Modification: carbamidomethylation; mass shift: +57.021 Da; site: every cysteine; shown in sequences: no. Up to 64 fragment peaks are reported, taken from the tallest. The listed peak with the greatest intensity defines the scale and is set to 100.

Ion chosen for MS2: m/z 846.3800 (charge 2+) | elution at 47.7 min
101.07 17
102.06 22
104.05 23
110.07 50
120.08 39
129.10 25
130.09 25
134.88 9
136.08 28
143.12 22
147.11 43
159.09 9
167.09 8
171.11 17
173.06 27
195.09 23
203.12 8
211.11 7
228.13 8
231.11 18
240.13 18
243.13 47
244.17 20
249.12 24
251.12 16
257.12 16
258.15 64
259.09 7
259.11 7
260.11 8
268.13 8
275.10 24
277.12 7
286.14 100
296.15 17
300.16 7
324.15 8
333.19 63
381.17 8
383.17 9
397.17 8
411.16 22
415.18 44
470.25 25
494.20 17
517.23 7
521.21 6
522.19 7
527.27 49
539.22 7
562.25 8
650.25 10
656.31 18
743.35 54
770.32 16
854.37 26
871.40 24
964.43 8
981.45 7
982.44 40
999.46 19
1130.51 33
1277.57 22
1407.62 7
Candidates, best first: {"DGLEFMQQSEGHWK": 0.99}
Molecular formula: C74H106N20O24S; Calculated monoisotopic mass: 1690.7410 Da; Mass error: +2.7 ppm; Cleavages seen: 12 of 13; Measured neutral mass: 1690.745 Da; Order not shown by the fragments: D1-G2
Fragment assignments: 286.14 is b3; 258.15 is a3; 333.19 is y2; 743.35 is y6; 110.07 is imm H; 527.27 is y4; 243.13 is internal LE; 415.18 is b4; 147.11 is y1; 982.44 is y8-NH3; 120.08 is imm F; 1130.51 is y9; 173.06 is b2; 854.37 is y7-NH3; 129.10 is y1-H2O; 130.09 is y1-NH3; 470.25 is y3; 249.12 is internal EF-CO; 871.40 is y7; 195.09 is internal GH; 104.05 is imm M; 1277.57 is y10; 143.12 is internal GL-CO; 411.16 is internal SEGH; 102.06 is imm E; 999.46 is y8; 656.31 is y5; 296.15 is internal HW-CO; 171.11 is internal GL; 101.07 is imm Q; 257.12 is internal QQ; 159.09 is imm W; 167.09 is internal GH-CO; 324.15 is internal HW; 381.17 is internal GHW; 260.11 is internal MQ; 562.25 is b5; 268.13 is b3-H2O; 397.17 is b4-H2O; 981.45 is y8-H2O; 259.11 is internal EF-H2O; 300.16 is internal GLE; 277.12 is internal EF

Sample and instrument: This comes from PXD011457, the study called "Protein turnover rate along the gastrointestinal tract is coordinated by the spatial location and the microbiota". Material from Mus musculus was analysed. Sample details: treatment: germ-free. Cleaved with trypsin. Ions fragmented via HCD.